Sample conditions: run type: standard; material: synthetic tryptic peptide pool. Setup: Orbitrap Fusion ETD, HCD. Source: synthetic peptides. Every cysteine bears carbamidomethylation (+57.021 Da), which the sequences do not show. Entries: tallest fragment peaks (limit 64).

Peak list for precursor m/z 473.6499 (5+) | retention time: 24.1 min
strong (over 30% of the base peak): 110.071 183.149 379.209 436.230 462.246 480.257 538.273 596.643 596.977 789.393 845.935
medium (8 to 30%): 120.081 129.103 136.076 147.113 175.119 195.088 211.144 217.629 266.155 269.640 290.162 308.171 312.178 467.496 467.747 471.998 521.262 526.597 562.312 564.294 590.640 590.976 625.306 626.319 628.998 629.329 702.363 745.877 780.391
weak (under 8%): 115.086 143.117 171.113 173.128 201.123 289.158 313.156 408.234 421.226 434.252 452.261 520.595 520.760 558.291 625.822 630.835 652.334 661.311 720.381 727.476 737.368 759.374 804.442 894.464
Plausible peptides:
1. HGLATPPLSSTLRSPSHSPEHR (99%)
PTMs: none; Theoretical neutral mass: 2363.2094 Da; Mass error: +1.6 ppm; Matched intensity: 71%
Peak identities: {"175.119": "y1", "312.178": "y2", "538.273": "y4", "269.640": "y4++", "625.306": "y5", "313.156": "y5++", "702.363": "y12++", "745.877": "y13++", "789.393": "y14++", "526.597": "y14+++", "845.935": "y15++", "564.294": "y15+++", "894.464": "y16++", "596.643": "y16+++", "628.998": "y17+++", "195.088": "b2", "308.171": "b3", "379.209": "b4", "480.257": "b5", "289.158": "b6++", "737.368": "y13-NH3++", "780.391": "y14-H2O++", "290.162": "b3-H2O", "462.246": "b5-H2O", "452.261": "a5", "143.117": "internal GL-CO", "171.113": "internal GL", "173.128": "internal LS-CO", "183.149": "internal PL-CO", "201.123": "internal LS", "211.144": "internal PL", "110.071": "imm. H", "596.977": "y16+++ isotope", "626.319": "y5 isotope"}